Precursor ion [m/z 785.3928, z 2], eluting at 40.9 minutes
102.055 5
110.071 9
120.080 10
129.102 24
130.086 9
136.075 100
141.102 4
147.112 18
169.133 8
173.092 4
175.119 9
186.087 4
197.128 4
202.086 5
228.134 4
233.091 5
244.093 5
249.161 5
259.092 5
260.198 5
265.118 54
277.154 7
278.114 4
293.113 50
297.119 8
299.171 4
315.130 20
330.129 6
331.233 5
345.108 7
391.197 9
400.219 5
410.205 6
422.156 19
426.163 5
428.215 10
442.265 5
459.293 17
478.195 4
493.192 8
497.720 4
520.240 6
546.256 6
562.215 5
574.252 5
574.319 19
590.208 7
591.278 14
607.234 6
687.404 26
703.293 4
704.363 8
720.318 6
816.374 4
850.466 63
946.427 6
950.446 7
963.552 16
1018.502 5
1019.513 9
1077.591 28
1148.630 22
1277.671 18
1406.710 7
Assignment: YEEANIYIDQAIK
Probability correct: 99%
Alternative assignments: none
PTMs: none | Molecular formula: C71H108N16O24 | Monoisotopic mass: 1568.7722 Da | Mass error: -0.8 ppm | Share of listed intensity explained: 80% | Bonds covered: 12 of 12 | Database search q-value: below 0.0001 | Precursor neutral mass: 1568.771 Da | Residues whose order the peaks leave open: none
Peak assignments:
ion	m/z
y1	147.11
y2	260.20
y3	331.23
y4	459.29
y5	574.32
y6	687.40
y7	850.47
y8	963.55
y9	1077.59
y10	1148.63
y11	1277.67
y12	1406.71
b2	293.11
b3	422.16
b4	493.19
b5	607.23
b6	720.32
y1-H2O	129.10
y1-NH3	130.09
y4-NH3	442.27
b5-NH3	590.21
b6-NH3	703.29
a2	265.12
int AN	186.09
int NI	228.13
int DQ	244.09
int IY-CO	249.16
int EE	259.09
int IY	277.15
int EAN-H2O	297.12
int ANI	299.17
int EAN	315.13
int EEA	330.13
int NIY	391.20
int EANI	428.22
int YIDQ	520.24
E immonium	102.06
Y immonium	136.08

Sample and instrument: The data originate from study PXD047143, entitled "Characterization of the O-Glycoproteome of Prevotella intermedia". Organism: Prevotella intermedia ATCC 25611 = DSM 20706. Peptides were generated by digestion with trypsin. Spectra were acquired on Orbitrap Fusion Lumos.